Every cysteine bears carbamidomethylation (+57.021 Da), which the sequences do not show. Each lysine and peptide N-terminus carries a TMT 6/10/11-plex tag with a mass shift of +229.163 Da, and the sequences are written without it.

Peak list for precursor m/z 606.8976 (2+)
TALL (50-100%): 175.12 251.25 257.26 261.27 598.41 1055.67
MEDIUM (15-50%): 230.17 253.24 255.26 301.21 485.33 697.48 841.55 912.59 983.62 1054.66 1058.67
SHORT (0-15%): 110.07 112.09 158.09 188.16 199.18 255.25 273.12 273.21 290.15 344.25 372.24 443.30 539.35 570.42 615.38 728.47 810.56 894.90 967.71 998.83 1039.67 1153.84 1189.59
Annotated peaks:
175.12  y1 +R
290.15  y2 +D
615.38  y5 +VLI
728.47  y6 +I
841.55  y7 +L
912.59  y8 +A
301.21  b1 +A
372.24  b2 +A
485.33  b3 +L
598.41  b4 +I
697.48  b5 +V
810.56  b6 +L
158.09  y1-NH3
273.12  y2-NH3
273.21  a1
344.25  a2
570.42  a4
112.09  imm(R-NH3)
230.17  whole tag
Hits:
#1 AALIVLIDR, confident
Backbone bonds with an ion: 8 of 8; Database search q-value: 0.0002; Neutral mass: 1211.781 Da; Order not fixed by the main ion series: none

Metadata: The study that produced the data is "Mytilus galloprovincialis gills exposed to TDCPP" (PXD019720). The sample was taken from Mytilus galloprovincialis. Sample conditions: run type: fraction series; material: gills; mixed conditions: control, solvent control (acetone) and TDCPP 10 µg/L at 7 and 28 days; extract: high pH reversed-phase peptide fraction; fraction: fraction 7. Digestion enzyme: trypsin. Measurements were performed with LTQ Orbitrap Elite as the instrument.